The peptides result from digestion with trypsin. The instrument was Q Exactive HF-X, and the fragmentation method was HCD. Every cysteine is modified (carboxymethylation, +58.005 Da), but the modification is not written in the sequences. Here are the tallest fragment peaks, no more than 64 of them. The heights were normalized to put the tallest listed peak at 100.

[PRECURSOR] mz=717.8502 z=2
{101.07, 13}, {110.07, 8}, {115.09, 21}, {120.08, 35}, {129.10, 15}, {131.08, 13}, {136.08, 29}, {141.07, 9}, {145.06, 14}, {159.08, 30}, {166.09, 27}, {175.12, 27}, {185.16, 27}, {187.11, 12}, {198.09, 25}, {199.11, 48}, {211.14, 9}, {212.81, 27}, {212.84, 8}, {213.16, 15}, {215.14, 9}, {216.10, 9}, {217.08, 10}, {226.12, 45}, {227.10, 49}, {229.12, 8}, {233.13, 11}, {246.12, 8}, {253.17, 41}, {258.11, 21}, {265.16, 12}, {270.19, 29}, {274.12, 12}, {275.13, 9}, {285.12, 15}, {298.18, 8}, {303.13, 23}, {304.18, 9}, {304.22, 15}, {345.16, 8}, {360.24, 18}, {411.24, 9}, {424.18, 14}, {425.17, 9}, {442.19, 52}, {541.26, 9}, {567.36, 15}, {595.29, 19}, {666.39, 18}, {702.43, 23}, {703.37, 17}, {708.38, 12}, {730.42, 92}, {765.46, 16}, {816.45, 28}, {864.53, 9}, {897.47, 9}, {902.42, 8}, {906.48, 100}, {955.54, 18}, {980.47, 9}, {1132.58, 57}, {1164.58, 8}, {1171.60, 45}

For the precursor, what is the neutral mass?
Mass (neutral) 1433.686 Da, computed as (m/z − 1.00728) × 2.

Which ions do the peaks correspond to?
y1 175.12
y5 708.38
y7 906.48
y9 1132.58
b2 159.08
b3 216.10
b4 303.13
y2-H2O 304.18
b2-H2O 141.07
b3-H2O 198.09
b4-H2O 285.12
a2 131.08
a4 275.13
F immonium 120.08

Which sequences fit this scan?
ASGSPEPTISWFR - 90%

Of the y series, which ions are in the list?
y1, y5, y7 and y9.